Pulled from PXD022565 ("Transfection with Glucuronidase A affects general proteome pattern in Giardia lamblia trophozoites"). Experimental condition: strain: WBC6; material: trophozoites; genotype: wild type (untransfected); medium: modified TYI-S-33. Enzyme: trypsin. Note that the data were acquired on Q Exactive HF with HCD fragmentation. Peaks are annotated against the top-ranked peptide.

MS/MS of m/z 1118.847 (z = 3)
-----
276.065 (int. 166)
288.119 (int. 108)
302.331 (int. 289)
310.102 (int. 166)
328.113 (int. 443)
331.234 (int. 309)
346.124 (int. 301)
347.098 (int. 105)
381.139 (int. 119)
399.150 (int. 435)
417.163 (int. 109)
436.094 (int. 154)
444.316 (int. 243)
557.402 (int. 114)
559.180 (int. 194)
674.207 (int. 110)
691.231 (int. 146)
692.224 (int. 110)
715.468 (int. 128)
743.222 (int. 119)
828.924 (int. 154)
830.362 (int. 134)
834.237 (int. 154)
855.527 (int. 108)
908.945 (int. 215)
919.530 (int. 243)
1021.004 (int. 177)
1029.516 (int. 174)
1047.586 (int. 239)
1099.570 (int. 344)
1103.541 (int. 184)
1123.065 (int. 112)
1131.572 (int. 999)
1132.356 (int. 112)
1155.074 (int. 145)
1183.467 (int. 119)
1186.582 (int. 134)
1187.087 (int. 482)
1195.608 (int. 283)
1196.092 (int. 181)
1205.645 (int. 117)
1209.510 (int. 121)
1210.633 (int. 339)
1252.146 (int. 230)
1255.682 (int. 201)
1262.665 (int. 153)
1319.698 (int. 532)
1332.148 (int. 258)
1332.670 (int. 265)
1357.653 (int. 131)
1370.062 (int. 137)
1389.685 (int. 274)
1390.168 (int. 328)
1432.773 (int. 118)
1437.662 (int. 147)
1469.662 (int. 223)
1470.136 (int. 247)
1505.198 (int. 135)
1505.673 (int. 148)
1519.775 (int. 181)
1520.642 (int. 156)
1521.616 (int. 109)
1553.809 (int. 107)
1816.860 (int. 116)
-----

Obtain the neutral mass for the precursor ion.
3353.519 Da, which is the difference m/z − 1.00728 multiplied by 3.

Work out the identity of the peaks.
  276.065 internal C[+57.0215]D
  288.119 internal SEA
  328.113 b3-H2O+
  331.234 y3+
  346.124 b3+
  399.150 b4-H2O+
  417.163 b4+
  436.094 internal C[+57.0215]DC[+57.0215]
  444.316 y4+
  557.402 y5+
  559.180 b5-H2O+
  674.207 b6-H2O+
  692.224 b6+
  715.468 y7+
  834.237 b7-H2O+
  855.527 y9-CH4SO+
  908.945 y19++
  919.530 y9+
  1021.004 y21-NH3++
  1029.516 y21++
  1047.586 y11+
  1099.570 y23-CH4SO++
  1123.065 y23-NH3++
  1131.572 y23++
  1186.582 y24-H2O++
  1187.087 y24-NH3++
  1195.608 y24++
  1205.645 y13+
  1209.510 b23-H2O++
  1252.146 y25++
  1262.665 y14+
  1319.698 y15+
  1332.148 y26++
  1389.685 y27++
  1432.773 y16+
  1469.662 y28++
  1505.198 y29++
  1520.642 b13-H2O+
  1521.616 b13-NH3+

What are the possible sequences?
ESEAC[+57.0215]DC[+57.0215]LQGFQIC[+57.0215]HSLGGGTGAGM[+15.9949]GTLLIAK (almost certain)